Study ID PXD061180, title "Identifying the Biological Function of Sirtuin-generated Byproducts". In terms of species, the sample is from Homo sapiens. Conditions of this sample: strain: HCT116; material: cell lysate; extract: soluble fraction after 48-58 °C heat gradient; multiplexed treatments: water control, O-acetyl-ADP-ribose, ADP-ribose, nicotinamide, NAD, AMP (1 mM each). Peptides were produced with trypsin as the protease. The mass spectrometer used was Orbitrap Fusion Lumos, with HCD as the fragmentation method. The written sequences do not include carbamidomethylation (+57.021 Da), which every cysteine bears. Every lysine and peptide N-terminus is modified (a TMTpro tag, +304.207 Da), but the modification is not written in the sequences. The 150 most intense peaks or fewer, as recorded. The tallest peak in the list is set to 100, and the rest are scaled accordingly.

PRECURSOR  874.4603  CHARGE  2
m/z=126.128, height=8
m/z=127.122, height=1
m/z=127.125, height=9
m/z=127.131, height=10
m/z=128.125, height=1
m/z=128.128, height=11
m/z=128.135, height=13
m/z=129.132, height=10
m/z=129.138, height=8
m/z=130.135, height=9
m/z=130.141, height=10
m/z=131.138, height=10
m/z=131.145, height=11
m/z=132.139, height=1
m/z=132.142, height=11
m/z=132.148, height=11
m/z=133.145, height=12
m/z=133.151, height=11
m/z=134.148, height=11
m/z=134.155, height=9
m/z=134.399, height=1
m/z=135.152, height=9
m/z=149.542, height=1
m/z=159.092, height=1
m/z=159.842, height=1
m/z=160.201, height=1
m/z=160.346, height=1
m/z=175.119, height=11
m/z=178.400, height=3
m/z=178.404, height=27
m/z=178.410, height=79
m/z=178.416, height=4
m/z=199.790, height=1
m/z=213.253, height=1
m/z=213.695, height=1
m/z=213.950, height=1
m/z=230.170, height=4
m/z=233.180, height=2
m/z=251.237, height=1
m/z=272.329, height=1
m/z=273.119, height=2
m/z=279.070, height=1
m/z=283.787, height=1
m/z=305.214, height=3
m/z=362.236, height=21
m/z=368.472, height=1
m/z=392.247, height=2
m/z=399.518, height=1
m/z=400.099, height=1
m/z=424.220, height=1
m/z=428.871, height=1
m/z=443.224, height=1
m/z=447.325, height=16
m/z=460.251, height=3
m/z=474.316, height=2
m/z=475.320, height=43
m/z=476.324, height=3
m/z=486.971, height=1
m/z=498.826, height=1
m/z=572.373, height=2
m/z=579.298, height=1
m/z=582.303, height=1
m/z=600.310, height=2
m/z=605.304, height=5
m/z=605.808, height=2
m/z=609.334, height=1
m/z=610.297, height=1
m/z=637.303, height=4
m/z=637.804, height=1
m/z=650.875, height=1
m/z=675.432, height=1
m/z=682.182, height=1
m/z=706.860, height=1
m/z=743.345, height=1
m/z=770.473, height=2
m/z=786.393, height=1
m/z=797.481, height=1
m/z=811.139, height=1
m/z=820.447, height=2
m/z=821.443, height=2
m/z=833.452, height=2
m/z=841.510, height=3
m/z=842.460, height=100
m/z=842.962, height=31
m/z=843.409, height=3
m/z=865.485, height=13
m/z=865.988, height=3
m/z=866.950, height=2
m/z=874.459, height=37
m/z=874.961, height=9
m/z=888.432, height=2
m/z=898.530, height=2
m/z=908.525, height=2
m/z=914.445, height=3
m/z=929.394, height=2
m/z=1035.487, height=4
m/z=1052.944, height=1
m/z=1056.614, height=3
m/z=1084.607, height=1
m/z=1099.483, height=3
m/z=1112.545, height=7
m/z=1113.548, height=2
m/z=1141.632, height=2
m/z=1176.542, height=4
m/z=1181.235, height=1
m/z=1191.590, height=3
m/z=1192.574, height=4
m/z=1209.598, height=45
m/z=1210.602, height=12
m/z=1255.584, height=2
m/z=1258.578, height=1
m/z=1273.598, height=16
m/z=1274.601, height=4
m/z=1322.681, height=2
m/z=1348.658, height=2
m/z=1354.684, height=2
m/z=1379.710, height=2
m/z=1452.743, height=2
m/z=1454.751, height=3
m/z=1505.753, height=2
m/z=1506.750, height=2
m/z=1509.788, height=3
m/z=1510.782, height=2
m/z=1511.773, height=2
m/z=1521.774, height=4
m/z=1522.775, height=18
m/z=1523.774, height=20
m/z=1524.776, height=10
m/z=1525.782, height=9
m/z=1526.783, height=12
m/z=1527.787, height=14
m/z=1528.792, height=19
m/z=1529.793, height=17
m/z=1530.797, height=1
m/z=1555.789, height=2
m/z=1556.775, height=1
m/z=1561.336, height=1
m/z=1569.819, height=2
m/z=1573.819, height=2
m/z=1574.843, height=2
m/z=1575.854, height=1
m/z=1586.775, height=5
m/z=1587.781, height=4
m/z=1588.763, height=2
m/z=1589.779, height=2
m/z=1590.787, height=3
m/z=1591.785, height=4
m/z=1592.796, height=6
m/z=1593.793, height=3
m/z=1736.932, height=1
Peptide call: GLPPTAGWGM(+15.99)GIDR, confident, 99%
Modifications: oxidation on M10; Calculated mass: 1746.9048 Da; Intensity explained: 61%; Bonds covered: 10 of 13; From protein: Lysine--tRNA ligase (KARS1, Q15046); Protein positions: 540-553; Organism: Homo sapiens; Peptide ends: one end was not made by the enzyme; Residues whose order the peaks leave open: P4-T5, G11-D13
Marked peaks: 126.128 reporter ion, 127.122 reporter ion, 127.125 reporter ion, 127.131 reporter ion, 128.125 reporter ion, 128.128 reporter ion, 128.135 reporter ion, 129.132 reporter ion, 129.138 reporter ion, 130.135 reporter ion, 130.141 reporter ion, 131.138 reporter ion, 131.145 reporter ion, 132.139 reporter ion, 132.142 reporter ion, 132.148 reporter ion, 133.145 reporter ion, 133.151 reporter ion, 134.148 reporter ion, 134.155 reporter ion, 135.152 reporter ion, 159.092 immonium W, 175.119 y1, 273.119 y2-NH3, 305.214 tag ion, 362.236 b1, 424.220 internal PPTAG, 443.224 y4-NH3, 447.325 a2, 460.251 y4, 475.320 b2, 476.324 b2 13C, 572.373 b3, 600.310 y6-CH4SO, 605.304 y12-CH4SO²⁺, 605.808 y12-CH4SO²⁺ 13C, 610.297 internal PPTAGW, 637.303 y12²⁺, 637.804 y12²⁺ 13C, 770.473 b5, 786.393 y7-CH4SO, 841.510 b6, 842.460 p-CH4SO²⁺, 842.962 p-CH4SO²⁺ 13C, 843.409 y8-CH4SO, 874.459 p²⁺, 874.961 p²⁺ 13C, 898.530 b7, 914.445 y9-CH4SO, 1056.614 a8, 1084.607 b8, 1112.545 y11-CH4SO, 1113.548 y11-CH4SO 13C, 1141.632 b9, 1176.542 y11, 1209.598 y12-CH4SO, 1210.602 y12-CH4SO 13C, 1255.584 y12-H2O, 1273.598 y12, 1274.601 y12 13C, 1322.681 y13-CH4SO, 1555.789 b13-H2O